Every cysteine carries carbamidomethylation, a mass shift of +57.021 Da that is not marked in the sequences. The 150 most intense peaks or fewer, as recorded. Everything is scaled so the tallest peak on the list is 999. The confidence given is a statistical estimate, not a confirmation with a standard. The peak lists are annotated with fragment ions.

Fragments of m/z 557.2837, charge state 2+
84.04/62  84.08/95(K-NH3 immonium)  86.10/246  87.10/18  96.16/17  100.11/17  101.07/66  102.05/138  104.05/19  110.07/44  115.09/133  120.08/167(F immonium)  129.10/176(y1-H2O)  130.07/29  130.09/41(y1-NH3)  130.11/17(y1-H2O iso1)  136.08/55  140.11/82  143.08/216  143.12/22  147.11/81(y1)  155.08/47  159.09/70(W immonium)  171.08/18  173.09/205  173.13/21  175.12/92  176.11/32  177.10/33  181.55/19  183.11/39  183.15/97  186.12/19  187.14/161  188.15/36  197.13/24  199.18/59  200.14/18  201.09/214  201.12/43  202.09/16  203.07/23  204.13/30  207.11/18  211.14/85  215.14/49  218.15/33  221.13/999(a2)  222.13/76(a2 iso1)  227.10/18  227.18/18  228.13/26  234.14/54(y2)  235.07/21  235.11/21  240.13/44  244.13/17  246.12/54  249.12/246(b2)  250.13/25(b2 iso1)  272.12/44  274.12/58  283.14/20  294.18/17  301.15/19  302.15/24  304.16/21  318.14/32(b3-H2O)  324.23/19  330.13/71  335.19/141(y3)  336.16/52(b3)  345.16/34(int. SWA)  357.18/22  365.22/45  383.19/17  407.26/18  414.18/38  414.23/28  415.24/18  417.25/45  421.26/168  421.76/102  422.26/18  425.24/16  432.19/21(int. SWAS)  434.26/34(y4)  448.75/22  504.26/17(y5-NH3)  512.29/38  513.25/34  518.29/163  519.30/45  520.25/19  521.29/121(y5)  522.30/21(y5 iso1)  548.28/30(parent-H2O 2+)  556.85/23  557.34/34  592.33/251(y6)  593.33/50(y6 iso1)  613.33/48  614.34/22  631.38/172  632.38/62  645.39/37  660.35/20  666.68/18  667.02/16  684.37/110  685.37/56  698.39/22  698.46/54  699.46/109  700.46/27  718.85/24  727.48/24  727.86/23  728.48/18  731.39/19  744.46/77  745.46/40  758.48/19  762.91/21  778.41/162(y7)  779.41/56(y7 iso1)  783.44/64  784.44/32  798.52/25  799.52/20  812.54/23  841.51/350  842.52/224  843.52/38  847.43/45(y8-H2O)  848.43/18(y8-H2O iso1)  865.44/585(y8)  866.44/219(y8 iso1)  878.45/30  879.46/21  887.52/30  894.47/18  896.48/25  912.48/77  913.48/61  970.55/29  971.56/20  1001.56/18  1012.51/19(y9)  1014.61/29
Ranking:
- TFSWASVTSK (confident)
Formula: C51H76N12O16 | Calculated monoisotopic mass: 1112.5502 Da | Matched intensity: 39% | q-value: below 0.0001 | Species: Homo sapiens
Looks chimeric with: AAEPLLTLER/2 at m/z 556.82, with b2 143.08, y1 175.12, b3 272.12, y2 304.16, y3 417.25, y4 518.29, y5 631.38, y6 744.46, y7 841.51, y8 970.55

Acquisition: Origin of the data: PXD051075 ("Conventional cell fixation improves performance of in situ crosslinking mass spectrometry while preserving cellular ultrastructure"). Species listed for the study: Escherichia coli and Homo sapiens. Conditions of this sample: strain: A549; material: cells; treatment: no fixation; dose: 1 mM labeling reagent; time: 30 min labeling; medium: Ham's F-12K with 10% FBS. Peptides were generated by digestion with trypsin. Acquisition details: instrument Orbitrap Eclipse, fragmentation HCD.